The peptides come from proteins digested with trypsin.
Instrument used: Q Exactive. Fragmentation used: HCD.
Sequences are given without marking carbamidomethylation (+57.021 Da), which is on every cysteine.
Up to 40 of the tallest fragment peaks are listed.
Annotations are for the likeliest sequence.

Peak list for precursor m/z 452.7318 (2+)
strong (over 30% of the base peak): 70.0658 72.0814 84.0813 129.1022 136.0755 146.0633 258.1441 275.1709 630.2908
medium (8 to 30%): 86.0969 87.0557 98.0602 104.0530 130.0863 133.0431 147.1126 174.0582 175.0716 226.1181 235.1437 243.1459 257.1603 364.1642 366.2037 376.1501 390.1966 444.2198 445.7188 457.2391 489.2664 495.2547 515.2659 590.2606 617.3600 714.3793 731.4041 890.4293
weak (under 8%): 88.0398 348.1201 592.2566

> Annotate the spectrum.
147.1126,y1
275.1709,y2
390.1966,y3
489.2664,y4
617.3600,y5
731.4041,y6
366.2037,y6++
174.0582,b1
515.2659,b4
630.2908,b5
129.1022,y1-H2O
130.0863,y1-NH3
257.1603,y2-H2O
258.1441,y2-NH3
714.3793,y6-NH3
146.0633,a1
444.2198,precursor-NH3++
243.1459,NK internal
457.2391,NKVD internal
72.0814,Imm-V
84.0813,Imm-K-NH3
87.0557,Imm-N
88.0398,Imm-D
104.0530,Imm-M

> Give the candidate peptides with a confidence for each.
#1 (+42.01)-MNKVDQK (99%)

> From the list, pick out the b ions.
b1, b4 and b5.

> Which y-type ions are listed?
y1, y2, y3, y4, y5 and y6.

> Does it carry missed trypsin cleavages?
Uncut after K3; total 1.